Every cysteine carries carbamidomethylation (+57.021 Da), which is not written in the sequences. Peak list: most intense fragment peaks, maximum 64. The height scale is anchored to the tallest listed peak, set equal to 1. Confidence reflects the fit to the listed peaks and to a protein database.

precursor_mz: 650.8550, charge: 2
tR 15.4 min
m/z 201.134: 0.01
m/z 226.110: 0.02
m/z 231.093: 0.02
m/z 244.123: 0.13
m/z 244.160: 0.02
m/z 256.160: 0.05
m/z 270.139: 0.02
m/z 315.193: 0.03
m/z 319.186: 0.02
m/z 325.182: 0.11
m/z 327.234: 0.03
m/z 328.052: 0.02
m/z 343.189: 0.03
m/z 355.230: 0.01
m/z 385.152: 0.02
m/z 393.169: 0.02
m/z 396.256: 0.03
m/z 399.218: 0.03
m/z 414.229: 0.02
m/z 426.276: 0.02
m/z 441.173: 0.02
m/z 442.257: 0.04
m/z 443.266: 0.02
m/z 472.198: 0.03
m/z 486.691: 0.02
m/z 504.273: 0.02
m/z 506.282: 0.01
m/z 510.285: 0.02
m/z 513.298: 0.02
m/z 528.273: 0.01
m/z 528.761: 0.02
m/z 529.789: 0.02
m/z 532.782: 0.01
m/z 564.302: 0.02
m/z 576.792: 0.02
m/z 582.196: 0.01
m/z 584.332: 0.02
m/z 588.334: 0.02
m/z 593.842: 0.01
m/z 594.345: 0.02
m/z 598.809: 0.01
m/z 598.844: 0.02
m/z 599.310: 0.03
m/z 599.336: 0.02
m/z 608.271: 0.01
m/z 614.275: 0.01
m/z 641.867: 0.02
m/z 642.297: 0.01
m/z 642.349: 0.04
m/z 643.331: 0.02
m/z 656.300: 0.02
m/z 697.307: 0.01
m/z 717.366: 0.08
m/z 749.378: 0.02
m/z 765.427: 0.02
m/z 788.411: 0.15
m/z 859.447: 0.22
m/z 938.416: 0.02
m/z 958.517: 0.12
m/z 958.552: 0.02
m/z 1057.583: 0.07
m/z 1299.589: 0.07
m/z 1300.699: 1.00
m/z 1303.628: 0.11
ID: DKVVAAEVENVK
Reliability: 99%
Mods: none; Elemental formula: C56H97N15O20; Error: -6.1 ppm; Cleavages seen: 7 of 11; Neutral mass: 1299.695 Da
What each peak is:
y5: 588.334
y6: 717.366
y7: 788.411
y8: 859.447
y9: 958.517
y10: 1057.583
b2: 244.123
b3: 343.189
b4: 442.257
b5: 513.298
b6: 584.332
b10^2: 528.273
b3-H2O: 325.182
precursor-NH3^2: 642.349
precursor: 1300.699
internal EVEN: 472.198

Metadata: The digestion used trypsin.